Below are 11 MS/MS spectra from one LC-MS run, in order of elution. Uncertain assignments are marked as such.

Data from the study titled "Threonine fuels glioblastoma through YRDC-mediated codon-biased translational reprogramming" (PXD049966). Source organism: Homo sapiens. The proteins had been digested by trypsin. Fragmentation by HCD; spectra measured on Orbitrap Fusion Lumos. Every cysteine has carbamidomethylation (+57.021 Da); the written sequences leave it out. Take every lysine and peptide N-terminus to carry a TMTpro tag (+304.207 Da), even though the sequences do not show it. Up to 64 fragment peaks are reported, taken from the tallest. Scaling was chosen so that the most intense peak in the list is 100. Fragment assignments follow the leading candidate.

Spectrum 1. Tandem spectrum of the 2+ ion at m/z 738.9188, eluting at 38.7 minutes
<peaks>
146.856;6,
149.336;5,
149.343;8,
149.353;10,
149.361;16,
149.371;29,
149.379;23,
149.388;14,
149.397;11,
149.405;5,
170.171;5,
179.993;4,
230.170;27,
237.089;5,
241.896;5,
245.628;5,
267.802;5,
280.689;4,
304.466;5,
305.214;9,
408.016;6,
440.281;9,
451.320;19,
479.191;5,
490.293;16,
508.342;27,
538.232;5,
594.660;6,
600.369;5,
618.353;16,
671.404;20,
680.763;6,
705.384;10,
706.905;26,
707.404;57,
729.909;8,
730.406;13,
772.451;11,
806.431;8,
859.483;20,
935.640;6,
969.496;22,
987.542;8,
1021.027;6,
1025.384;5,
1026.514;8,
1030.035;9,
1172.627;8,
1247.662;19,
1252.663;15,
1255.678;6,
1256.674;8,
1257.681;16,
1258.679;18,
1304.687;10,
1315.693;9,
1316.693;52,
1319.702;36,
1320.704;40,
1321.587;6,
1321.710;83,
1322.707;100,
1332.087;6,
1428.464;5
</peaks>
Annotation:
  451.320 y1 +K
  508.342 y2 +G
  671.404 y3 +Y
  772.451 y4 +T
  859.483 y5 +S
  987.542 y6 +Q
  490.293 b2 +GQ
  618.353 b3 +Q
  705.384 b4 +S
  806.431 b5 +T
  969.496 b6 +Y
  1026.514 b7 +G
  729.909 prec-H2O²⁺
  730.406 prec-NH3²⁺
  305.214 intact tag
ID: GQQSTYGK (99%)
PTMs: only the fixed ones
Calculated mass: 1475.8229 Da

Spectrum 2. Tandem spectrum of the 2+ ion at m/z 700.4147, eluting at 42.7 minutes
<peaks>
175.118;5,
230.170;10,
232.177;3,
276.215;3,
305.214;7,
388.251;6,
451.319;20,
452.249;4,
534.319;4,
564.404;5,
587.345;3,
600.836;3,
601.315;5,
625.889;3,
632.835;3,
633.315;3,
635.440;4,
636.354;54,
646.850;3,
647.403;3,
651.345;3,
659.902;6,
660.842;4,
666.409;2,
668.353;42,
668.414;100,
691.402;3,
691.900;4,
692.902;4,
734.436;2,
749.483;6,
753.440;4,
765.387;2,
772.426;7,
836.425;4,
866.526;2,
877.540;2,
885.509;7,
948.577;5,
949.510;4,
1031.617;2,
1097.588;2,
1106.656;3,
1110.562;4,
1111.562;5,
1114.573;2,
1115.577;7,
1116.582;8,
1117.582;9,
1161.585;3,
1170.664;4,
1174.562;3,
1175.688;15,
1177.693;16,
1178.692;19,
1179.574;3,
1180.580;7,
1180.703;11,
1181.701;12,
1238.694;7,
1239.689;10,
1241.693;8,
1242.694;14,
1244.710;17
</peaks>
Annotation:
  451.319 y1 +K
  564.404 y2 +L
  749.483 y4 +GQ
  877.540 y5 +Q
  948.577 y6 +A
  452.249 b1 +M[+15.9949]
  651.345 b3 +AQ
  836.425 b5 +GQ
  949.510 b6 +L
  587.345 b3-CH4SO
  772.426 b5-CH4SO
  885.509 b6-CH4SO
  668.414 prec-CH4SO²⁺
  691.402 prec-H2O²⁺
  691.900 prec-NH3²⁺
  305.214 intact tag
ID: M[+15.9949]AQGQLK (90%)
PTMs: oxidation on M1
Calculated mass: 1398.8150 Da

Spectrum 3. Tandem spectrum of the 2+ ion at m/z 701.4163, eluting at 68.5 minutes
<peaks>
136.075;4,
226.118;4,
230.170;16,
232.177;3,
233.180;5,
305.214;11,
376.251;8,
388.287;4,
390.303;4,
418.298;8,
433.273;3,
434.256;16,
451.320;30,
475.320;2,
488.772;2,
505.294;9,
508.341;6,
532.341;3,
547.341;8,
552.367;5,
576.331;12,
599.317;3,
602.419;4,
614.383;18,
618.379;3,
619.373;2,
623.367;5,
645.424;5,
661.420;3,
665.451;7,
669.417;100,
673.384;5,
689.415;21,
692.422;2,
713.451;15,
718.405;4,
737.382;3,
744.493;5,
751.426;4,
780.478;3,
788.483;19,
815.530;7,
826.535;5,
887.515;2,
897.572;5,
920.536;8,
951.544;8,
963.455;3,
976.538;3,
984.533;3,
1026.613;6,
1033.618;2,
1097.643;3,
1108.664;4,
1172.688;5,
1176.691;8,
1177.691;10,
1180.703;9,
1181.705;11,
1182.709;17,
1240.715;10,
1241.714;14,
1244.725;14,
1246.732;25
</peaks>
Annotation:
  451.320 y1 +K
  552.367 y2 +T
  665.451 y3 +L
  780.478 y4 +D
  984.533 y6 +GM[+15.9949]
  418.298 b1 +L
  475.320 b2 +G
  737.382 b4 +M[+15.9949]D
  920.536 y6-CH4SO
  673.384 b4-CH4SO
  887.515 b6-CH4SO
  390.303 a1
  669.417 prec-CH4SO²⁺
  305.214 intact tag
ID: LGM[+15.9949]DLTK (90%)
PTMs: oxidation on M3
Calculated mass: 1400.8194 Da
Probably mixed in: AEAIVYK, charge 2, m/z 701.43; its peaks: b2 505.294, b3 576.331, y2 614.383, b4 689.415, y3 713.451, b5 788.483, y4 826.535, y5 897.572, b6 951.544, y6 1026.613

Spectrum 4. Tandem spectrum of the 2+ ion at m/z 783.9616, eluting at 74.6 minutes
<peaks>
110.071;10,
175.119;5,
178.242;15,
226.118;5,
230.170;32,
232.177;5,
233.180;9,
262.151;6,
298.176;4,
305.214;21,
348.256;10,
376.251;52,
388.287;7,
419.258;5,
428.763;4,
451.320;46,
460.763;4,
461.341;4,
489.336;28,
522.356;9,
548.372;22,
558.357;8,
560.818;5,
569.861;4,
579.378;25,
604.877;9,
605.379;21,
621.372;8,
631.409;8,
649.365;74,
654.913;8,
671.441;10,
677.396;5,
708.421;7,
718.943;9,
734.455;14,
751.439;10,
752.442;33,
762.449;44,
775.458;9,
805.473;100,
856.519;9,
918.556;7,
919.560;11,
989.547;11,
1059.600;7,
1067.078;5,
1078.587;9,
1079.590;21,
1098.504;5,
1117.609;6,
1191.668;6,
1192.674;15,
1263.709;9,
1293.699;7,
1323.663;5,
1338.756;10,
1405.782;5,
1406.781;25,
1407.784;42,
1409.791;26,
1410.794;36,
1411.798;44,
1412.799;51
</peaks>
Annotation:
  451.320 y1 +K
  522.356 y2 +A
  579.378 y3 +G
  708.421 y4 +E
  805.473 y5 +P
  918.556 y6 +I
  1078.587 y7 +C
  1191.668 y8 +I
  376.251 b1 +A
  489.336 b2 +I
  649.365 b3 +C
  762.449 b4 +I
  348.256 a1
  461.341 a2
  621.372 a3
  734.455 a4
  305.214 intact tag
ID: AICIPEGAK (99%)
PTMs: only the fixed ones
Calculated mass: 1565.9096 Da

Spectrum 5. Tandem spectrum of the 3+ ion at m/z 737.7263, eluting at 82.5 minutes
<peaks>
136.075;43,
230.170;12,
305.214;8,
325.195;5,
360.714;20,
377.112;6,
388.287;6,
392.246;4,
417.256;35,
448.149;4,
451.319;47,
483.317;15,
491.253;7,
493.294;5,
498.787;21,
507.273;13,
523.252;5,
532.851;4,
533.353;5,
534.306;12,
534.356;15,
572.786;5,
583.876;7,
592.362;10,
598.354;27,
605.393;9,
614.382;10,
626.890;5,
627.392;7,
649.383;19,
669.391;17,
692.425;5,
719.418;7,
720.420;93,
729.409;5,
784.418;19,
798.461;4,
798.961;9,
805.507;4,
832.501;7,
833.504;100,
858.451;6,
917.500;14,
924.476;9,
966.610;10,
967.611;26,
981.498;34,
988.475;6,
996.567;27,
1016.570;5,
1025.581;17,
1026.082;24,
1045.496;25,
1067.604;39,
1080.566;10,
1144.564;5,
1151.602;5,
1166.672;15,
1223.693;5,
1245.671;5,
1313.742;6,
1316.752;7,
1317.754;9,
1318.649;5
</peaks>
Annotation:
  451.319 y1 +K
  598.354 y2 +M[+15.9949]
  669.391 y3 +A
  784.418 y4 +D
  988.475 y6 +GM[+15.9949]
  1045.496 y7 +G
  523.252 y7²⁺
  1144.564 y8 +V
  572.786 y8²⁺
  392.246 b1 +S
  493.294 b2 +T
  592.362 b3 +V
  649.383 b4 +G
  720.420 b5 +A
  833.504 b6 +L
  996.567 b7 +Y
  1067.604 b8 +A
  1166.672 b9 +V
  1223.693 b10 +G
  534.356 y2-CH4SO
  605.393 y3-CH4SO
  924.476 y6-CH4SO
  981.498 y7-CH4SO
  491.253 y7-CH4SO²⁺
  1080.566 y8-CH4SO
  1151.602 y9-CH4SO
  692.425 a5
  805.507 a6
  377.112 internal GGM[+15.9949]D
  136.075 Y immonium
  305.214 intact tag
ID: STVGALYAVGGM[+15.9949]DAM[+15.9949]K (99%)
PTMs: oxidation on M12 and oxidation on M15
Calculated mass: 2210.1572 Da

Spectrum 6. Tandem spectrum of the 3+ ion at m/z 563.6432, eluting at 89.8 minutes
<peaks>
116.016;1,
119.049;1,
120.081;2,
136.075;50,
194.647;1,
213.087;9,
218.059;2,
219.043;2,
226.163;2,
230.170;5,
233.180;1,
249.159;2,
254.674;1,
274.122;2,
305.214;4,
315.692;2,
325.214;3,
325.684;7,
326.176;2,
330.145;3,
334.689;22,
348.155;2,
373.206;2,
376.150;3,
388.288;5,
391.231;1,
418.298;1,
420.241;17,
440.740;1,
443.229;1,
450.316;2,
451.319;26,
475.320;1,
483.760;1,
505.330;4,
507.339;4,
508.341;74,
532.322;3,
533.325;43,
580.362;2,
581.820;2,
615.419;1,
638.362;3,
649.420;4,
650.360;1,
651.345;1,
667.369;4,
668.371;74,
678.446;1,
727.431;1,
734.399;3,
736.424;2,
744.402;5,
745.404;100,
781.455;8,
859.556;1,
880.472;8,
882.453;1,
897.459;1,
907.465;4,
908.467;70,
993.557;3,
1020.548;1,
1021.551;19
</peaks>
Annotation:
  451.319 y1 +K
  226.163 y1²⁺
  508.341 y2 +G
  254.674 y2²⁺
  668.371 y3 +C
  334.689 y3²⁺
  781.455 y4 +L
  391.231 y4²⁺
  420.241 b1 +D
  533.325 b2 +I
  745.404 b4 +PD
  908.467 b5 +Y
  1021.551 b6 +L
  650.360 y3-H2O
  651.345 y3-NH3
  326.176 y3-NH3²⁺
  505.330 a2
  880.472 a5
  993.557 a6
  213.087 internal PD
  218.059 internal CG
  274.122 internal LC
  376.150 internal PDY
  136.075 Y immonium
  305.214 intact tag
ID: DIPDYLCGK (99%)
PTMs: only the fixed ones
Calculated mass: 1687.9100 Da

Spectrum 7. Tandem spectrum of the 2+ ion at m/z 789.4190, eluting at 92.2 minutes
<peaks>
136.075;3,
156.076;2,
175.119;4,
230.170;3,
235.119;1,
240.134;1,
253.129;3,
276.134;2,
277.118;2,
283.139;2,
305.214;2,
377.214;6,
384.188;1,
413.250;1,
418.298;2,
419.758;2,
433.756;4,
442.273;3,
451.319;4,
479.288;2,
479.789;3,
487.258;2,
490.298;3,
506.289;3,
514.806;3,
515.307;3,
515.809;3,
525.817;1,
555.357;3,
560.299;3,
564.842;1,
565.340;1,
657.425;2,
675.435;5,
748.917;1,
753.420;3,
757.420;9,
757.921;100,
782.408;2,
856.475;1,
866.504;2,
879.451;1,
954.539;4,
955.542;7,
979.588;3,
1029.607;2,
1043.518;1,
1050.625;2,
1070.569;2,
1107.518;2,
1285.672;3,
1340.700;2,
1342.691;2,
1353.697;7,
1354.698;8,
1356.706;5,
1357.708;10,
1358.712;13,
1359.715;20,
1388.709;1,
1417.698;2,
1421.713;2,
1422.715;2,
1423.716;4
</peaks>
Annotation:
  175.119 y1 +R
  954.539 y8
  560.299 b3-CH4SO
  879.451 b6-CH4SO
  757.420 prec-CH4SO²⁺
  136.075 Y immonium
  305.214 intact tag
ID: GM[+15.9949]DVYGYLLAR (60%) / LDNGGYYITTR with an M+1 precursor (5%)

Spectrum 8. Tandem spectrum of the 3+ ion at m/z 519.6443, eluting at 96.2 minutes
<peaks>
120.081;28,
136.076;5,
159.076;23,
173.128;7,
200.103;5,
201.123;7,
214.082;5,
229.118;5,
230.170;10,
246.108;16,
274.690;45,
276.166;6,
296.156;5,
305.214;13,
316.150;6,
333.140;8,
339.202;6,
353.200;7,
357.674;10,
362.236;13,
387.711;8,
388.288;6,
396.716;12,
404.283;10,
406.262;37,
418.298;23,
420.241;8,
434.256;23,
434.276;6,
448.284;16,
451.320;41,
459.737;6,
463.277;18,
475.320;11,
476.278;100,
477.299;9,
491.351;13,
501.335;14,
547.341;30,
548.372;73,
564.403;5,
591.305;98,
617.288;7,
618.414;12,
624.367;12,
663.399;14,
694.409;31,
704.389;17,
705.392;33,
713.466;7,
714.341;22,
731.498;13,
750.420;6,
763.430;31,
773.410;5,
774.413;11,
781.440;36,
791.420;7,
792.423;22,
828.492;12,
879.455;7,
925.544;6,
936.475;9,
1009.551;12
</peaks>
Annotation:
  451.320 y1 +K
  548.372 y2 +P
  274.690 y2²⁺
  663.399 y3 +D
  434.256 b1 +E
  547.341 b2 +L
  694.409 b3 +F
  781.440 b4 +S
  1009.551 b6 +ID
  763.430 b4-H2O
  406.262 a1
  316.150 internal SID
  120.081 F immonium
  305.214 intact tag
ID: ELFSIDPK (99%)
PTMs: only the fixed ones
Calculated mass: 1555.9107 Da

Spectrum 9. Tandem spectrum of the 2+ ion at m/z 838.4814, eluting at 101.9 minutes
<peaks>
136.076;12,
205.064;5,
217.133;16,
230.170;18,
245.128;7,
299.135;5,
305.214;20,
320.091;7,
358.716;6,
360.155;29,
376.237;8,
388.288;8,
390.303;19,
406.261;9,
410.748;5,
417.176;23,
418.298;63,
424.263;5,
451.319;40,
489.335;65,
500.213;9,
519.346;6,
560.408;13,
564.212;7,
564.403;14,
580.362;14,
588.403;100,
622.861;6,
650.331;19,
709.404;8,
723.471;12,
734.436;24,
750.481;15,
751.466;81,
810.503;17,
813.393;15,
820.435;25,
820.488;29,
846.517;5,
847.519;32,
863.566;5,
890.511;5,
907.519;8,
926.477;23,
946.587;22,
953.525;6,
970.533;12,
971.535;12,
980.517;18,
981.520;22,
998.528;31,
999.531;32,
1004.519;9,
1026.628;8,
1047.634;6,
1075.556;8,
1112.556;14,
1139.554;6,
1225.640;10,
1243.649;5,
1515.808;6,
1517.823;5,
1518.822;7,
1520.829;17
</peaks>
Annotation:
  451.319 y1 +K
  564.403 y2 +L
  750.481 y3 +W
  863.566 y4 +L
  1026.628 y5 +Y
  406.261 b1 +T
  650.331 b3 +ED
  813.393 b4 +Y
  926.477 b5 +L
  1112.556 b6 +W
  1225.640 b7 +L
  136.076 Y immonium
  305.214 intact tag
ID: TEDYLWLK (99%)
PTMs: only the fixed ones
Calculated mass: 1674.9478 Da

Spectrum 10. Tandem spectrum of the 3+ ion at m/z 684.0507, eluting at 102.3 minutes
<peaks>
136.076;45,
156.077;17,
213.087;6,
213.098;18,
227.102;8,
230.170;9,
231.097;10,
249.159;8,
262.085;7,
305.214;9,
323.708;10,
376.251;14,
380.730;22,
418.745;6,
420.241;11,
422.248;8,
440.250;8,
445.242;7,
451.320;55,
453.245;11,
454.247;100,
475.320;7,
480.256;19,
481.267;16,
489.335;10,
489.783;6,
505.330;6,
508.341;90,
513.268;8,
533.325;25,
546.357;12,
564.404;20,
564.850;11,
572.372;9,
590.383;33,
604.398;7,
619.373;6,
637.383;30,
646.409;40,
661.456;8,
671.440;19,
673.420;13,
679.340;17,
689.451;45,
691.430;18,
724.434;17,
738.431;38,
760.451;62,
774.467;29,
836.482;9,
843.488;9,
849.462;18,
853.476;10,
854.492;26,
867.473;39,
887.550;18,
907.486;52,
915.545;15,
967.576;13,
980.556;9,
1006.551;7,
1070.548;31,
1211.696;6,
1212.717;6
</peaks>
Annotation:
  451.320 y1 +K
  564.404 y2 +L
  724.434 y3 +C
  853.476 y4 +E
  505.330 b2 +LS
  604.398 b3 +V
  691.430 b4 +S
  854.492 b5 +Y
  967.576 b6 +I
  673.420 b4-H2O
  836.482 b5-H2O
  136.076 Y immonium
  305.214 intact tag
ID: LSVSYITEECLK (99%)
PTMs: only the fixed ones
Calculated mass: 2049.1313 Da
Probably mixed in: DLLNM[+15.9949]YIETEGK, charge 3, m/z 684.04; its peaks: y2 508.341, b2 533.325, y3 637.383, b3 646.409, y4 738.431, b4 760.451, y5 867.473, b5 907.486, y6 980.556, b6 1070.548

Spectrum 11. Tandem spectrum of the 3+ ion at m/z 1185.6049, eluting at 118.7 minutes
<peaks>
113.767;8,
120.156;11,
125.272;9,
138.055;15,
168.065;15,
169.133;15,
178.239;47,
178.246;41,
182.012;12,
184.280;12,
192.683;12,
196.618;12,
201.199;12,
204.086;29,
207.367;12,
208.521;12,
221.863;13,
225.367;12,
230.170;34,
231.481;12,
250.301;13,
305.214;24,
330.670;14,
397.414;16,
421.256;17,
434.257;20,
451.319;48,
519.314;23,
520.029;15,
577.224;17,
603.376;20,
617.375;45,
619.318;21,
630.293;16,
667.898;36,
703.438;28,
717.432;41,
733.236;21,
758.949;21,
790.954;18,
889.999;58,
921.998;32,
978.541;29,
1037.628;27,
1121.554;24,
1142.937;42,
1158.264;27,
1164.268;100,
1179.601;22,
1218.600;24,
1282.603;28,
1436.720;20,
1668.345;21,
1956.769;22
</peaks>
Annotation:
  421.256 y3 +FVR
  1282.603 y11
  434.257 b1 +E
  1037.628 b4 +NGK
  519.314 b4²⁺
  617.375 b6²⁺ +PV
  667.898 b7²⁺ +T
  717.432 b8²⁺ +V
  790.954 b9²⁺ +M[+15.9949]
  921.998 b11²⁺ +FD
  978.541 b12²⁺ +L
  619.318 y5-CH4SO
  1164.268 prec-CH4SO³⁺
  1179.601 prec-H2O³⁺
  305.214 intact tag
ID: ENGKPVTVM[+15.9949]FDLSETGINSIDM[+15.9949]DFVR (90%)
PTMs: oxidation on M9 and oxidation on M22
Calculated mass: 3553.7930 Da